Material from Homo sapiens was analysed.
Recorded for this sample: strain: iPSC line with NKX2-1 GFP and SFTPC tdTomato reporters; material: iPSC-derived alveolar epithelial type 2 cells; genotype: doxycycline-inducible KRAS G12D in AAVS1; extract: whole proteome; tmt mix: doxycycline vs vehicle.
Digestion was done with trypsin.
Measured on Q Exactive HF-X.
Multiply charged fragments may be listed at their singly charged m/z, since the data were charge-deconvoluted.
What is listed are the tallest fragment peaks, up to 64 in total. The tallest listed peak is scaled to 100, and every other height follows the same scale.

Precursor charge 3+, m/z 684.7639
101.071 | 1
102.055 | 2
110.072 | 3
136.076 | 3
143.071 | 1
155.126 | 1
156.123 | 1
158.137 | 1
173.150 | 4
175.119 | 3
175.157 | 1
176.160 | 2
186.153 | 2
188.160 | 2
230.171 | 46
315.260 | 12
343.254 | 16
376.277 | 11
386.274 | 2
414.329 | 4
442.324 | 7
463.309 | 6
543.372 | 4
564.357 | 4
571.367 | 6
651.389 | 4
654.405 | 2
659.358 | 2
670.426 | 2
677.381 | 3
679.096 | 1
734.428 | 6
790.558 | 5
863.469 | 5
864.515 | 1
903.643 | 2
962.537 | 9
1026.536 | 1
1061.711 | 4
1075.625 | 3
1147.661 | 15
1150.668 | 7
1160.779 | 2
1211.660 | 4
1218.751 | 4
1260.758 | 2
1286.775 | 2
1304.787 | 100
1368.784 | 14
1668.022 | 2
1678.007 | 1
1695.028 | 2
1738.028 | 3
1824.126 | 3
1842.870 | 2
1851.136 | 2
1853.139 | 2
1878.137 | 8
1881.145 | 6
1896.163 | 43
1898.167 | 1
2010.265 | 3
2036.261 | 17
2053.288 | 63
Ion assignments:
* 102.06 = imm(E)
* 136.08 = imm(Y)
* 230.17 = tag ion
* 376.28 = y1
* 386.27 = b1
* 679.10 = precursor-NH3+++
* 790.56 = y3
* 903.64 = y4
* 1061.71 = y6
* 1160.78 = y7
Peptide matches:
1. (tmt)-RYETLVGTIGK(tmt)K(tmt) | 0.90
Modifications: a TMT 6/10/11-plex tag on the N-terminus, a TMT 6/10/11-plex tag on K11 and a TMT 6/10/11-plex tag on K12
Calculated mass: 2051.2711 Da
Mass error: -0.6 ppm
Explained intensity: 15%
From protein: M-phase phosphoprotein 6 (MPHOSPH6, Q99547)
Stretches of unproven order: Y2-L5, G7-T8, G10-K11